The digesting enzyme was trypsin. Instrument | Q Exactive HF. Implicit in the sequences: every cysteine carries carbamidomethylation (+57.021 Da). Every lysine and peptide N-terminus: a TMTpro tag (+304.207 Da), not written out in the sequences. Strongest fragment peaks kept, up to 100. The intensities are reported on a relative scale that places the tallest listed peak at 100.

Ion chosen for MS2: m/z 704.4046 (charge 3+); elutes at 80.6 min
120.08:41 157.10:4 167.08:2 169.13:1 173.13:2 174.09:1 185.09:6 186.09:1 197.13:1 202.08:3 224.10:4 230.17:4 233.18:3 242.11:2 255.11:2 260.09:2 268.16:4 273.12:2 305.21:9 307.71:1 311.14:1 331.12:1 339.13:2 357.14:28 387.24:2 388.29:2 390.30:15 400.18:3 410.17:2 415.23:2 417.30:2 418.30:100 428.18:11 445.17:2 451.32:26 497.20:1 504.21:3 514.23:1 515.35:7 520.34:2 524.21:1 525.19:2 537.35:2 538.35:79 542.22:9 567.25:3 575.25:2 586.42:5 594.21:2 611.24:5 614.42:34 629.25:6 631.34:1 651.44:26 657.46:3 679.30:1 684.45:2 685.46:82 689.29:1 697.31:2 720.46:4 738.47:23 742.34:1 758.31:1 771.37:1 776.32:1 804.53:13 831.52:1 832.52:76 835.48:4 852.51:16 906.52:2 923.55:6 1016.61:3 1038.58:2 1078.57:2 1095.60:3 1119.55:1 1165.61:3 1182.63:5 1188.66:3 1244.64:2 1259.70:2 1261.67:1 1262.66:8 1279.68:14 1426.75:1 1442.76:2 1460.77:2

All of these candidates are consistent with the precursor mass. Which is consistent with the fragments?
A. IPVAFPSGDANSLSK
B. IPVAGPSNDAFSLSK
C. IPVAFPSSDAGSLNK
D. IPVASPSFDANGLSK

The answer is IPVAFPSGDANSLSK, option A.

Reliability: firm
Peaks accounted for: 120.08 [F immonium]; 157.10 [internal-PS-CO]; 167.08 [internal-PS-H2O]; 169.13 [internal-PV-CO]; 174.09 [internal-NS-CO]; 185.09 [internal-PS]; 186.09 [internal-AN]; 197.13 [internal-PV]; 202.08 [internal-NS]; 224.10 [internal-PSG-H2O]; 242.11 [internal-PSG]; 255.11 [internal-ANS-H2O]; 260.09 [internal-SGD]; 268.16 [internal-PVA]; 273.12 [internal-ANS]; 305.21 [intact tag]; 331.12 [internal-SGDA]; 357.14 [internal-PSGD]; 390.30 [a(1)]; 415.23 [internal-PVAF]; 418.30 [b(1)]; 428.18 [internal-PSGDA]; 451.32 [y(1)]; 515.35 [b(2)]; 520.34 [y(2)-H2O]; 538.35 [y(2)]; 542.22 [internal-PSGDAN]; 586.42 [a(3)]; 614.42 [b(3)]; 631.34 [y(10)-H2O++]; 651.44 [y(3)]; 657.46 [a(4)]; 685.46 [b(4)]; 720.46 [y(4)-H2O]; 738.47 [y(4)]; 804.53 [a(5)]; 832.52 [b(5)]; 835.48 [y(5)-NH3]; 852.51 [y(5)]; 906.52 [y(6)-NH3]; 923.55 [y(6)]; 1016.61 [b(7)]; 1038.58 [y(7)]; 1078.57 [y(8)-NH3]; 1095.60 [y(8)]; 1165.61 [y(9)-NH3]; 1182.63 [y(9)]; 1188.66 [b(9)]; 1259.70 [b(10)]; 1261.67 [y(10)-H2O]; 1262.66 [y(10)-NH3]; 1279.68 [y(10)]; 1426.75 [y(11)]; 1442.76 [b(12)-H2O]; 1460.77 [b(12)]